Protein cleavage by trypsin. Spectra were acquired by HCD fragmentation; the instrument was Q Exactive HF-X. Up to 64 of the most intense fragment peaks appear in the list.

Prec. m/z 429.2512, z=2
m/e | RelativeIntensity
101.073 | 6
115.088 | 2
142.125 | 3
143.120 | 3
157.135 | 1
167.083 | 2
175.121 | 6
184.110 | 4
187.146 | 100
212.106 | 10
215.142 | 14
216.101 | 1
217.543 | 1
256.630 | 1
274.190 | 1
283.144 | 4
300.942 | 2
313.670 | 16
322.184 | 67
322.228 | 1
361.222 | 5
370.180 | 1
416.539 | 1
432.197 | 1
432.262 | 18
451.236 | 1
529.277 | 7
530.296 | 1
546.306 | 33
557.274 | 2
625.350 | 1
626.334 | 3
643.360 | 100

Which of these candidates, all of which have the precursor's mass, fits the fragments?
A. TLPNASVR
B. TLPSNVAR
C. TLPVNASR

The answer is A. Compare the matched b and y ions: 8 for A, 5 for B and 5 for C.

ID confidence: very strong, 99%
Assignments: [(175.121, "y1"), (184.110, "internal PN-28"), (187.146, "a2"), (212.106, "internal PN"), (215.142, "b2"), (274.190, "y2"), (283.144, "internal PNA"), (313.670, "y6-17^2"), (322.184, "y6^2"), (361.222, "y3"), (370.180, "internal PNAS"), (432.262, "y4"), (529.277, "y5-17"), (546.306, "y5"), (625.350, "y6-18"), (626.334, "y6-17"), (643.360, "y6")]